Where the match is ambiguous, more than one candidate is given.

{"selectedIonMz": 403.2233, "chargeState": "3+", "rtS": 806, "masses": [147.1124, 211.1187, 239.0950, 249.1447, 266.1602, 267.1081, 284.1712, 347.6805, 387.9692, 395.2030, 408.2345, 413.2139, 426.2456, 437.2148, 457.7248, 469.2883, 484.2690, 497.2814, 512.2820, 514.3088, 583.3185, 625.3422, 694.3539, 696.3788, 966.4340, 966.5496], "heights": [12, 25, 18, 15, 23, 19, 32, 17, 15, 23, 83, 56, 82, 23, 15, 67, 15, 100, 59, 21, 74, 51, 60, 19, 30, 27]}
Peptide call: ARPTAQAVEHK (firm)
Modified residues: none
Chemical formula: C51H86N18O16
Calculated monoisotopic mass: 1206.6469 Da
Mass error: +1.0 ppm
Share of listed intensity explained: 86%
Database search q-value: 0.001
Protein: Flagellar outer dynein arm-docking complex protein (SS50377_19062, V6LAU6)
Position in protein: 120-130
Measured neutral mass: 1206.648 Da
Order not shown by the fragments: A1-T4
What each peak is: 147.1124: y1, 211.1187: b2-NH3, 249.1447: b5 2+, 266.1602: y2-H2O, 267.1081: internal EH, 284.1712: y2, 347.6805: y6-NH3 2+, 395.2030: y3-H2O, 408.2345: b4-H2O, 413.2139: y3, 426.2456: b4, 437.2148: internal AVEH, 469.2883: a5, 497.2814: b5, 512.2820: y4, 583.3185: y5, 625.3422: b6, 694.3539: y6-NH3, 696.3788: b7

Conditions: Organism of origin: Spironucleus salmonicida. Experimental condition: extract: native anti-HA co-immunoprecipitation eluate. The proteins were cleaved with trypsin. Instrument | Orbitrap Fusion Lumos.